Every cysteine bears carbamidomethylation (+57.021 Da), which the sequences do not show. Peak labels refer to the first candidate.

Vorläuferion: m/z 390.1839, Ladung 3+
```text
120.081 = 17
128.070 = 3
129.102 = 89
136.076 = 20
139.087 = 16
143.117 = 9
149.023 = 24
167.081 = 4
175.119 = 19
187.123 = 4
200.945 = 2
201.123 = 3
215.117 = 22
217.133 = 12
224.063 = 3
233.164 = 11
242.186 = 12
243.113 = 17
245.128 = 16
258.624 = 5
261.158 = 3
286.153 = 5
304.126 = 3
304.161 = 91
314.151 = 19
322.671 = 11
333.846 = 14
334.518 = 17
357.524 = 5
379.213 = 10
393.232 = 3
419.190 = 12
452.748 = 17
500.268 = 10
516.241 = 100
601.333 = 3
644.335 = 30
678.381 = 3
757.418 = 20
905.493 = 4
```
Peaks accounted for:
175.119: y1 +R
304.161: y2 +E
419.190: y3 +D
516.241: y4 +P
258.624: y4^2
644.335: y5 +K
322.671: y5^2
757.418: y6 +L
379.213: y6^2
452.748: y7^2 +F
334.518: y8^3 +P
286.153: y2-H2O
167.081: b2-H3PO4
314.151: b3-H3PO4
357.524: p-H3PO4^3
217.133: int PF-CO
233.164: int FL-CO
242.186: int LK
245.128: int PF
261.158: int FL
120.081: immonium F
Likeliest peptide: S[Phospho]PFLKPDER
Confidence: 99%
Next best: none
Modified residues: phosphorylation on S1
Formula: C49H78N13O18P
Theoretical neutral mass: 1167.5325 Da
From protein: Splicing factor, arginine/serine-rich 19 (SCAF1, Q9H7N4)
Organism: Homo sapiens
Precursor neutral mass: 1167.530 Da

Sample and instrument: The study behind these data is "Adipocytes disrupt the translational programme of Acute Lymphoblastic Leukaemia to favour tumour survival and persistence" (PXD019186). Sampled organism(s): Homo sapiens. The study asks how bone marrow adipocytes change the signalling of acute lymphoblastic leukaemia cells. Nalm-6 cells were co-cultured with 3T3-L1 adipocytes or pre-adipocytes for 24 or 72 h, then profiled by label-free phosphoproteomics. There were two biological replicates per condition, each injected twice. Conditions of this sample: strain: Nalm-6; material: leukaemia cells isolated from co-culture; health: acute lymphoblastic leukaemia; medium: RPMI 1640 with 10% FBS; extract: phosphopeptides (TiO2 enrichment). Peptides were generated by digestion with trypsin. Acquired on Q Exactive.